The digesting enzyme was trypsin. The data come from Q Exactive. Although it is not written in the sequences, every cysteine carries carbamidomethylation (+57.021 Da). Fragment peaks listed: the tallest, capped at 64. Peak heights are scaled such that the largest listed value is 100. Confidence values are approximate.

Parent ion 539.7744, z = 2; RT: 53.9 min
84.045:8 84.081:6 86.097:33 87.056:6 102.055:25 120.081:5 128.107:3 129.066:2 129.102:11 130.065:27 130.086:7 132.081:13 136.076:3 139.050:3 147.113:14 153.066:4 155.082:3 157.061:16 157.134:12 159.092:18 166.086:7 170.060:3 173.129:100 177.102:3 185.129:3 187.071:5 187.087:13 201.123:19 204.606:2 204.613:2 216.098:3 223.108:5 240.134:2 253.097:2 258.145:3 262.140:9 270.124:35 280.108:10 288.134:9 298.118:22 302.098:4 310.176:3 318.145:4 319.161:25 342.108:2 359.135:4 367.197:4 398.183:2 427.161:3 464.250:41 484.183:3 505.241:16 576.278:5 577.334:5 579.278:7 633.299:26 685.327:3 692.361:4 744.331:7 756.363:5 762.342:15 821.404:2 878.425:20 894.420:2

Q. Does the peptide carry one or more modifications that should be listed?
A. No modification to report.

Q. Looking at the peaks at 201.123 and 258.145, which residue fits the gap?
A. Between the peaks lies a gap of 57.022, matching glycine (G), for which the residue mass is 57.021.

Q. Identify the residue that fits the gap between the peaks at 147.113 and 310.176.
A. Delta = 163.063; match: tyrosine (Y) (residue mass 163.063).

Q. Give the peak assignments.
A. 147.113 = y1 +K, 310.176 = y2 +Y, 367.197 = y3 +G, 464.250 = y4 +P, 577.334 = y5 +I, 692.361 = y6 +D, 821.404 = y7 +E, 878.425 = y8 +G, 201.123 = b2 +SL, 258.145 = b3 +G, 129.102 = y1-18, 130.086 = y1-17, 240.134 = b3-18, 173.129 = a2, 302.098 = internal-GED, 318.145 = internal-PGY, 84.045 = imm(E-18), 84.081 = imm(K-17), 86.097 = imm(L/I), 102.055 = imm(E), 136.076 = imm(Y)

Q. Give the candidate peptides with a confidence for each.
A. SLGEDIPGYK, probability 99%
Likely co-fragmented peptide: EWEGAWGDK, 2+, precursor 539.24. Ions: 262.140 = y2, 319.161 = y3, 505.241 = y4, 576.278 = y5, 633.299 = y6, 762.342 = y7